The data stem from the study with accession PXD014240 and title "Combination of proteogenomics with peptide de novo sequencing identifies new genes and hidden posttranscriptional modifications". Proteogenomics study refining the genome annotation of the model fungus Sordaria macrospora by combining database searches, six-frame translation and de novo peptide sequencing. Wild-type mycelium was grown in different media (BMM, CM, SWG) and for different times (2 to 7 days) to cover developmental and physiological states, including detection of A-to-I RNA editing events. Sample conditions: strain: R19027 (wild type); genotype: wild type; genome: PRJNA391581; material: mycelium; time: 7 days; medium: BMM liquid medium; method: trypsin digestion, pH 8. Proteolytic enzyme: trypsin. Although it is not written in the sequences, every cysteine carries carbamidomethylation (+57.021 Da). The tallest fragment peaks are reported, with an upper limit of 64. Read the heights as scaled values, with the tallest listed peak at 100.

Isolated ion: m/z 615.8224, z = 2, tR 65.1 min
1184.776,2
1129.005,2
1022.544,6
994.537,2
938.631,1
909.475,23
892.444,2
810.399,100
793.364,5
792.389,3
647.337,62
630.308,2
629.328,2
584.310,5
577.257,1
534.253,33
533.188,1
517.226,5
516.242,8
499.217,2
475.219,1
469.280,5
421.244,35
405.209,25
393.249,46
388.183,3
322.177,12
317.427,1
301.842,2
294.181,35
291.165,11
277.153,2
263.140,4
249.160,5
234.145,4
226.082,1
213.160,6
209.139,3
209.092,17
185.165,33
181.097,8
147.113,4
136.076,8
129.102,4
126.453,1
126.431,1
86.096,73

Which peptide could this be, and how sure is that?
- [-17.0265]-QPIVYIENGSK [0.99]

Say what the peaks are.
147.113 y1; 234.145 y2; 291.165 y3; 405.209 y4; 534.253 y5; 647.337 y6; 810.399 y7; 909.475 y8; 1022.544 y9; 209.092 b2; 322.177 b3; 421.244 b4; 584.310 b5; 129.102 y1-H2O; 388.183 y4-NH3; 516.242 y5-H2O; 517.226 y5-NH3; 629.328 y6-H2O; 630.308 y6-NH3; 792.389 y7-H2O; 793.364 y7-NH3; 892.444 y8-NH3; 181.097 a2; 294.181 a3; 393.249 a4; 185.165 internal IV-CO; 213.160 internal IV; 249.160 internal YI-CO; 263.140 internal VY; 277.153 internal YI; 86.096 imm(L/I); 136.076 imm(Y)

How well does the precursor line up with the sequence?
m/z calculated: 615.8219. Resulting error: +0.8 ppm.